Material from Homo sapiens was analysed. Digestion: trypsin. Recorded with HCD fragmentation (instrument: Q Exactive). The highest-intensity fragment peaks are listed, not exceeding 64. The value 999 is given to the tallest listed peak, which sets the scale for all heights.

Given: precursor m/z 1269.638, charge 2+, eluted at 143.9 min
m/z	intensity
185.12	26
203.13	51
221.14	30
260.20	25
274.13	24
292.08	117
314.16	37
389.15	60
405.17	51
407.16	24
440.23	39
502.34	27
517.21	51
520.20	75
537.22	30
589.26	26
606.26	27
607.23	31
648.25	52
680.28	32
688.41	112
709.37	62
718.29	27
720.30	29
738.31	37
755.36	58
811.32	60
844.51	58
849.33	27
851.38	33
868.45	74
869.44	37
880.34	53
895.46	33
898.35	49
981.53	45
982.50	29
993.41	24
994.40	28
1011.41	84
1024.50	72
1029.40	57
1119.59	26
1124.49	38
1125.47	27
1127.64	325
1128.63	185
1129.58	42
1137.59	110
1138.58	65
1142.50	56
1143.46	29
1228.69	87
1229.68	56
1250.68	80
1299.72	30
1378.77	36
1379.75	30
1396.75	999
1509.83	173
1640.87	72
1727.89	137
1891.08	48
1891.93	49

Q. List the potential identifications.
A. MC(+57.02)LDQYSMLPATPWGVWEIIK (prob. 99%)

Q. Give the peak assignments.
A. y2 = 260.20, y4 = 502.34, y5 = 688.41, y7 = 844.51, y9 = 1127.64, y10 = 1228.69, y11 = 1299.72, y12 = 1396.75, y13 = 1509.83, y14 = 1640.87, y15 = 1727.89, b2 = 292.08, b3 = 405.17, b4 = 520.20, b5 = 648.25, b6 = 811.32, b7 = 898.35, b8 = 1029.40, b9 = 1142.50, y12-H2O = 1378.77, y12-NH3 = 1379.75, b7-H2O = 880.34, b9-H2O = 1124.49, b9-NH3 = 1125.47, C(+57.02)L internal = 274.13, C(+57.02)LD internal = 389.15, DQY internal = 407.16, PWGV internal = 440.23, C(+57.02)LDQ internal = 517.21, PWGVWE internal = 755.36